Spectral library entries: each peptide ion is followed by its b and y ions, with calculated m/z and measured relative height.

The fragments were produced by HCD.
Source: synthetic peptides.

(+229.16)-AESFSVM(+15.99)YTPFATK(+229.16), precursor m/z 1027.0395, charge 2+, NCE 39
<pre>
	301.207,3000 [b1]
	376.276,4500 [y1]
	430.250,5098 [b2]
	477.323,3701 [y2]
	517.282,3501 [b3]
	548.361,2900 [y3]
	664.350,3401 [b4]
	695.429,800 [y4]
	751.382,5898 [b5]
	792.482,10000 [y5]
	850.451,3899 [b6]
	893.529,1700 [y6]
	997.486,700 [b7]
	1056.593,900 [y7]
	1160.550,300 [b8]
</pre>

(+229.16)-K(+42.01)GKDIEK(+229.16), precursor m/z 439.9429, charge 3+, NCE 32
<pre>
	293.200,1100 [b3++]
	309.705,400 [y3++]
	350.713,7300 [b4++]
	376.276,6499 [y1]
	400.276,1200 [b1]
	407.255,1600 [b5++]
	457.297,1899 [b2]
	471.777,300 [b6++]
	505.318,10000 [y2]
	585.392,1600 [b3]
	618.402,2800 [y3]
	700.419,2900 [b4]
	733.429,1500 [y4]
</pre>

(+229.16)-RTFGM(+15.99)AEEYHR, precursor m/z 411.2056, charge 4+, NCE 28
<pre>
	156.593,1700 [y2++]
	175.119,4299 [y1]
	238.124,7002 [y3++]
	302.646,900 [y4++]
	312.178,7598 [y2]
	346.208,5200 [b4++]
	419.726,6299 [b5++]
	455.244,10000 [b6++]
	475.241,7202 [y3]
	504.714,500 [y8++]
	519.766,7500 [b7++]
	584.287,6699 [b8++]
	604.284,5498 [y4]
	665.819,1100 [b9++]
	733.326,700 [y5]
</pre>

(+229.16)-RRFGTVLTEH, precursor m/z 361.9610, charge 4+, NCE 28
<pre>
	156.077,10000 [y1]
	181.462,200 [b2+++]
	249.492,100 [b4+++]
	283.175,900 [b5+++]
	285.119,500 [y2]
	316.198,500 [b6+++]
	353.892,500 [b7+++]
	373.735,200 [b4++]
	386.167,1700 [y3]
	387.575,200 [b8+++]
	424.259,1300 [b5++]
	430.589,900 [b9+++]
	473.793,2900 [b6++]
	499.251,1100 [y4]
	530.335,2100 [b7++]
	580.859,900 [b8++]
</pre>

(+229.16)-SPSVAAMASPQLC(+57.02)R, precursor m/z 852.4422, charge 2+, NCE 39
<pre>
	175.119,3601 [y1]
	317.202,10000 [b1]
	335.150,900 [y2]
	414.255,200 [b2]
	448.234,600 [y3]
	501.287,2800 [b3]
	517.250,300 [y9++]
	576.292,200 [y4]
	600.355,3101 [b4]
	671.393,2900 [b5]
	673.345,2500 [y5]
	742.430,4500 [b6]
	760.377,1300 [y6]
	831.414,2100 [y7]
	873.470,2200 [b7]
	944.507,1400 [b8]
	962.455,1500 [y8]
	1031.539,1700 [b9]
	1033.492,2400 [y9]
	1104.529,2700 [y10]
	1203.597,800 [y11]
	1256.651,300 [b11]
	1290.629,800 [y12]
	1387.682,3501 [y13]
	1529.765,300 [b13]
</pre>

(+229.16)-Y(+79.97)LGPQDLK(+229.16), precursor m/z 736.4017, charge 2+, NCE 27
<pre>
	376.276,2700 [y1]
	473.200,2700 [b1]
	489.360,10000 [y2]
	586.284,2100 [b2]
	604.387,900 [y3]
	643.305,1700 [b3]
	829.498,1801 [y5]
	868.417,700 [b5]
	886.520,1899 [y6]
	983.444,7002 [b6]
	999.604,1400 [y7]
	1096.528,1400 [b7]
</pre>

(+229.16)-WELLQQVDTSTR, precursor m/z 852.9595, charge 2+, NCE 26
<pre>
	175.119,900 [y1]
	363.199,300 [y3]
	416.250,2000 [b1]
	464.246,10000 [y4]
	545.292,2700 [b2]
	579.273,800 [y5]
	658.376,2000 [b3]
	678.342,500 [y6]
	771.460,2000 [b4]
	806.400,1500 [y7]
	899.519,1300 [b5]
	934.459,1700 [y8]
	1027.577,900 [b6]
	1047.543,2000 [y9]
	1126.646,1300 [b7]
	1160.627,2300 [y10]
	1241.673,6699 [b8]
	1289.670,1700 [y11]
	1342.720,500 [b9]
	1530.800,300 [b11]
</pre>

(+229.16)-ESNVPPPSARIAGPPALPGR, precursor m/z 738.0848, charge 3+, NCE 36
<pre>
	175.119,1899 [y1]
	329.193,1600 [y3]
	354.214,500 [y7++]
	359.213,1700 [b1]
	418.243,200 [y9++]
	442.277,300 [y4]
	446.245,700 [b2]
	513.314,100 [y5]
	552.835,100 [y11++]
	560.288,5200 [b3]
	588.354,500 [y12++]
	610.367,600 [y6]
	632.846,1700 [b10++]
	659.356,8799 [b4]
	680.396,500 [y14++]
	689.388,300 [b11++]
	707.420,1300 [y7]
	724.907,300 [b12++]
	728.923,1200 [y15++]
	753.417,1100 [b13++]
	756.409,800 [b5]
	764.441,1600 [y8]
	777.449,10000 [y16++]
	801.944,300 [b14++]
	826.983,1300 [y17++]
	835.478,2000 [y9]
	850.470,200 [b15++]
	884.005,1000 [y18++]
	885.989,2600 [b16++]
	927.521,3201 [y19++]
	942.531,2500 [b17++]
	948.562,1600 [y10]
	1019.568,1200 [b19++]
	1108.584,100 [b9]
	1553.891,200 [y16]
</pre>